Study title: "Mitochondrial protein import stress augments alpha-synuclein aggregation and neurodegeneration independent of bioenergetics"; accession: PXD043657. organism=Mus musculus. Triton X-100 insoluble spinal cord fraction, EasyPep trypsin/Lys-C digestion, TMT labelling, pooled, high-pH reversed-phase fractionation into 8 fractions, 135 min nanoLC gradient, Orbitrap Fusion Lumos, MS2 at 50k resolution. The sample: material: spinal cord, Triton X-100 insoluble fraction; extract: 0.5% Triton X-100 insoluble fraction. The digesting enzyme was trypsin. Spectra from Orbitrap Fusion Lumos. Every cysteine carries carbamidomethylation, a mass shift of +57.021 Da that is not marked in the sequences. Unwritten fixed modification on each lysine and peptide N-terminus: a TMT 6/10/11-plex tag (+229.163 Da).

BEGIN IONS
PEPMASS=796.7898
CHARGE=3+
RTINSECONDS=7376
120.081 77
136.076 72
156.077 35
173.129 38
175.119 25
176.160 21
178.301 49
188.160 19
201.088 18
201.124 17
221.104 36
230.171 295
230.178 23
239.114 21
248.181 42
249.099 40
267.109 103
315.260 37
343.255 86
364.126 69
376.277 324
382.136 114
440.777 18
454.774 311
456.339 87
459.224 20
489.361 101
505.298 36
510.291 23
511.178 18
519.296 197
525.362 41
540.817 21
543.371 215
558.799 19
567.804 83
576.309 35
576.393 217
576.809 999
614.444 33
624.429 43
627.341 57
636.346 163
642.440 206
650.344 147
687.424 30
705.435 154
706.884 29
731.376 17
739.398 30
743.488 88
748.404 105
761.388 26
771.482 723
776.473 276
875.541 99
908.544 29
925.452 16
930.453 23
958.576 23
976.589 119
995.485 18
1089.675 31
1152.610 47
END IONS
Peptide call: LLSVEHEDFLTVAESLK (confidence 99%)
Modifications: only the fixed ones
Formula: C103[13C]8H180N22[15N]2O33
Explained intensity: 87%
Bond coverage: 16 of 16
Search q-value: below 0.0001
Source protein: RCC1 and BTB domain-containing protein 1 (Rcbtb1, Q6NXM2)
Species: Mus musculus
Measured neutral mass: 2387.348 Da
Residues whose order the peaks leave open: none
Peak assignments:
120.081  imm. F
173.129  LS-CO internal
201.088  AE internal
201.124  LS internal
230.171  whole tag
239.114  EH-CO internal
249.099  EH-H2O internal
267.109  EH internal
315.260  a1
343.255  b1
364.126  HED-H2O internal
376.277  y1
382.136  HED internal
454.774  b6++
456.339  b2
489.361  y2
510.291  b7-H2O++
511.178  EHED internal
519.296  b7++
525.362  b3-H2O
543.371  b3
567.804  b8-H2O++
576.393  y3
576.809  b8++
614.444  a4
624.429  b4-H2O
642.440  b4
650.344  b9++
687.424  y4-H2O
705.435  y4
706.884  b10++
743.488  a5
748.404  b11-H2O++
771.482  b5
776.473  y5
875.541  y6
908.544  b6
958.576  y7-H2O
976.589  y7
1089.675  y8
1152.610  b8